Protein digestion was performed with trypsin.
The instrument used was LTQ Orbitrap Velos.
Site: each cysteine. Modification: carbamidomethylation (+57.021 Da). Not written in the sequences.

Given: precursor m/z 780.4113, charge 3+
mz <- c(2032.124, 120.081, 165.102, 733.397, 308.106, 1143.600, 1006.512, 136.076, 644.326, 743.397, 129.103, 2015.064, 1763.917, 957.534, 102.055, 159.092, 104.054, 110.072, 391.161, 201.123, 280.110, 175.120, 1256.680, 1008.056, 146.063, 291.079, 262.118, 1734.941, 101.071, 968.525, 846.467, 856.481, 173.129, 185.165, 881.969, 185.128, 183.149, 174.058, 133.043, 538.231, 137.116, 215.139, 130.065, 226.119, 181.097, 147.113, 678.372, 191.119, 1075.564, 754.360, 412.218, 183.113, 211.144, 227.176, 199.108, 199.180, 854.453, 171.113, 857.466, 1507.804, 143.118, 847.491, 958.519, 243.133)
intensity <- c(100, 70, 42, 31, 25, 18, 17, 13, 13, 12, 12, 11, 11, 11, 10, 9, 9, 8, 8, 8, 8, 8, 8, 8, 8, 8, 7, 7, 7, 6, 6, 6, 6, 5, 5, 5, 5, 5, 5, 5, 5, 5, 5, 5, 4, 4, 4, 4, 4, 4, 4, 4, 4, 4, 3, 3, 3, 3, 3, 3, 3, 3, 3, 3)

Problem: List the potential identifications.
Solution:
1. FCPTVNLDK(+8.01)LWTLVTEQTR(+10.01) 99%

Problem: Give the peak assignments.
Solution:
  101.07 imm. Q
  102.06 imm. E
  120.08 imm. F
  133.04 imm. C(cam)
  159.09 imm. W
  173.13 internal-TV-CO
  183.11 internal-TV-H2O
  185.13 y1
  199.11 y3-NH3(2+)
  201.12 internal-TV
  215.14 internal-TL
  280.11 a2
  308.11 b2
  412.22 internal-PTVN
  644.33 y5
  743.40 y6
  856.48 y7
  957.53 y8
  1008.06 y17-NH3(2+)
  1143.60 y9
  1256.68 y10
  1507.80 y12
  1734.94 y14
  2015.06 y17-NH3
  2032.12 y17

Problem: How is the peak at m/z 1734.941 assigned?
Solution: The ion at m/z 1734.941 is y14, corresponding to the last 14 residues (NLDKLWTLVTEQTR), charge 1+.

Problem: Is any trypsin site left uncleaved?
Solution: Missed cleavages: none.